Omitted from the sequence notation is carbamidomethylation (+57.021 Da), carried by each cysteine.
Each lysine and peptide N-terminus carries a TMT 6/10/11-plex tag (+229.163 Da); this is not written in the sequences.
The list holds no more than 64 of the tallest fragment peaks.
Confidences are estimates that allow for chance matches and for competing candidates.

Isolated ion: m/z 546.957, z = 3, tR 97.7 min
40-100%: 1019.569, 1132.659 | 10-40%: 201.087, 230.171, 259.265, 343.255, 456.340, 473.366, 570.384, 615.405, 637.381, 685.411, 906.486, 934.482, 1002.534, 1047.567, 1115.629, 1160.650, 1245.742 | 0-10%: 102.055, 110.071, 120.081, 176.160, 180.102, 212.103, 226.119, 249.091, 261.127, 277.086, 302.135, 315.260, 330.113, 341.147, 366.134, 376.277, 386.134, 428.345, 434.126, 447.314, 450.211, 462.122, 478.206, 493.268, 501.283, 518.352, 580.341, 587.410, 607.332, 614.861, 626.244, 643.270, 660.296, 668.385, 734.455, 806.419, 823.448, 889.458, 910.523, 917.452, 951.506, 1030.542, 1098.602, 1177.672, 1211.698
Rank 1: LLNDPQLILM[+15.9949]EA + an aluminium ion in place of three protons (+23.958 Da) (site open)
Estimated confidence: fairly high
Alternatives: -
Protein's organism: Bacillus subtilis; Measured neutral mass: 1637.849 Da
Annotation:
ion	m/z
imm E	102.055
y2-H2O	201.087
tag ion	230.171
y3-CH4SO	302.135
a1	315.260
b1	343.255
y3	366.134
a2	428.345
b2	456.340
b3	570.384
b5	806.419
a6	906.486
b6-NH3	917.452
b6	934.482
a7	1019.569
b7-NH3	1030.542
b7	1047.567
a8	1132.659
b8	1160.650

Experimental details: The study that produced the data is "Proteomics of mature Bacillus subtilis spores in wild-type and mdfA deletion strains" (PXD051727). The sample was sourced from Bacillus subtilis PY79. Proteins were digested with trypsin. MS/MS acquired on Orbitrap Fusion.